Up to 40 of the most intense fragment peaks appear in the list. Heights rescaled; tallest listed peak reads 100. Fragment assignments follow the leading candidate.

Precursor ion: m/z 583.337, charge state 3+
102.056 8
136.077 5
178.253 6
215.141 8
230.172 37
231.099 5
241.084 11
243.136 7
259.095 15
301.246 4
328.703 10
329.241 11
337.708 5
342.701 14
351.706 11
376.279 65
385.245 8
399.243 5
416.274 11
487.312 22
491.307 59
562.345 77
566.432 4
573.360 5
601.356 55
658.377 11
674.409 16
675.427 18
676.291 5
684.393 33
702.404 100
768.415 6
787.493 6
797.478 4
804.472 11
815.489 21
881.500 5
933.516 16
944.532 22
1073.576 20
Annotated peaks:
y1 376.279
y2 491.307
y3 562.345
y4 675.427
y5 804.472
y6 933.516
b1 329.241
b2 416.274
b3 487.312
b4 601.356
b5 702.404
b6 815.489
b7 944.532
b8 1073.576
b5-H2O 684.393
b6-H2O 797.478
a1 301.246
a4 573.360
a5 674.409
a6 787.493
int(TI) 215.141
int(EE-CO) 231.099
int(EE-H2O) 241.084
int(IE) 243.136
int(EE) 259.095
E immonium 102.056
tag ion 230.172
What it could be:
* [TMT6plex]-VSANTIEELADK[TMT6plex] [99%]
Mods: a TMT 6/10/11-plex tag on the N-terminus and a TMT 6/10/11-plex tag on K12; Molecular formula: C70[13C]8H132N16[15N]2O26; Calculated monoisotopic mass: 1746.9769 Da; Share of listed intensity explained: 88%; Cleavages seen: 11 of 11; From protein: Urocanate reductase (Dhaf_3960, B8FSI5); Residues the ladder does not order: none

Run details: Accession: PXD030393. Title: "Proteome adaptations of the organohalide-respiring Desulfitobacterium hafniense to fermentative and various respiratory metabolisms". Source species: Desulfitobacterium hafniense DCB-2. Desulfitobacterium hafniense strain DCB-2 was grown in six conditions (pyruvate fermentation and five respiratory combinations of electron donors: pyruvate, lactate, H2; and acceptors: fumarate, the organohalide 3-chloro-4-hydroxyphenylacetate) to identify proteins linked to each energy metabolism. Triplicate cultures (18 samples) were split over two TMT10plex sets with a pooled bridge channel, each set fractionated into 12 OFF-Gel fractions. Recorded for this sample: strain: DCB-2; material: cells; extract: OFF-Gel peptide fraction; fraction: 01. The peptides result from digestion with trypsin. Peptides were fragmented with HCD and the spectra were recorded on Orbitrap Fusion Lumos.